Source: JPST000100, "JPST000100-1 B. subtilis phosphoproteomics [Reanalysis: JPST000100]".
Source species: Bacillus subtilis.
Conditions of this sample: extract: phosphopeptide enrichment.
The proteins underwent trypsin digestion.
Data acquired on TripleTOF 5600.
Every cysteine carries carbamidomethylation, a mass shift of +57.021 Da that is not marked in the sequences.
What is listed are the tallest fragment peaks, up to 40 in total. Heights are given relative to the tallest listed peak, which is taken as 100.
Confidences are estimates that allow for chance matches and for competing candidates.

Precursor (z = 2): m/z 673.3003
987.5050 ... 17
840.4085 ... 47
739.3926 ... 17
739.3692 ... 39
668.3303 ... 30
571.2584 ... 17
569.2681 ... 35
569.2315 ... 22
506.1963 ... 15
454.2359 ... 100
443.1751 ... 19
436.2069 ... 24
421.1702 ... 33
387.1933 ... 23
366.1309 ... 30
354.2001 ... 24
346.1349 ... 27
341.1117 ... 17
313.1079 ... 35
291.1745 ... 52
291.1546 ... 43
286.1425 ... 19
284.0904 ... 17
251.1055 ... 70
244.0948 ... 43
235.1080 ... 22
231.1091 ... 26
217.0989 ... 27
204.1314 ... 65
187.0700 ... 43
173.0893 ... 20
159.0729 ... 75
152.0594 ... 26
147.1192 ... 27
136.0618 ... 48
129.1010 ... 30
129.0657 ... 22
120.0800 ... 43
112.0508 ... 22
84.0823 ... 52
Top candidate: N[+0.9840]AGDFTAVDYSGK (99%)
Formula: C58H84N14O23
Theoretical neutral mass: 1344.5834 Da
Precursor error: +2.0 ppm
Matched intensity: 47%
Bond coverage: 9 of 12
Source protein: Transketolase (tkt, P45694)
Protein positions: 391-403
Protein's organism: Bacillus subtilis
Measured neutral mass: 1344.586 Da
Order not fixed by the main ion series: N1-A2, Y10-S11, G12-K13
Matched peaks:
- 84.0823: immonium K-NH3
- 120.0800: immonium F
- 187.0700: b2
- 204.1314: y2
- 244.0948: b3
- 286.1425: int(AVD)
- 341.1117: b4-H2O
- 366.1309: int(DYS)
- 387.1933: int(TAVD)
- 454.2359: y4
- 506.1963: b5
- 569.2681: y5
- 571.2584: y11-H2O^2+
- 668.3303: y6
- 739.3692: y7
- 840.4085: y8
- 987.5050: y9